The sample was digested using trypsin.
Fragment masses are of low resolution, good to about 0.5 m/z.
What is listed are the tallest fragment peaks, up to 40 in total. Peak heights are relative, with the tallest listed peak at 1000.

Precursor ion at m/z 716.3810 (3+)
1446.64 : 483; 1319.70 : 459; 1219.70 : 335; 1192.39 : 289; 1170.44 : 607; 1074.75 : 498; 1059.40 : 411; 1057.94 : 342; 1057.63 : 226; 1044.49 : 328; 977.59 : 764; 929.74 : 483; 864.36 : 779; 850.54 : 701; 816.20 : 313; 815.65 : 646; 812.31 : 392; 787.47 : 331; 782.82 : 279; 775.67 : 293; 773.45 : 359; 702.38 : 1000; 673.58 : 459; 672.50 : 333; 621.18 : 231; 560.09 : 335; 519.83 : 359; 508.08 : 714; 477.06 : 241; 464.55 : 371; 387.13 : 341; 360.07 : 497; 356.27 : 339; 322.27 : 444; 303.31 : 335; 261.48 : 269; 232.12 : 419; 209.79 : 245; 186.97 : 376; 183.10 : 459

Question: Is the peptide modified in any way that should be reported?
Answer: The answer is no.

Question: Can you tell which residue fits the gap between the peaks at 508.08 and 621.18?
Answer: Between the peaks lies a gap of 113.10, matching leucine or isoleucine (L/I), for which the residue mass is 113.08.

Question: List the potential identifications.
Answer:
#1 MRIGDELLEINNQILYGR | confident

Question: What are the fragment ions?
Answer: 702.38 is b6+ | 977.59 is y8+ | 508.08 is y4+ | 815.65 is b7+ | 232.12 is y2+ | 1219.70 is y10+ | 621.18 is y5+ | 1057.63 is b9+

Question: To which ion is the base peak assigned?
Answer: The ion observed at m/z 702.38 is b6+. It represents the first 6 residues (MRIGDE), charge 1+.

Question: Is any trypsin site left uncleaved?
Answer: 1 altogether: after R2.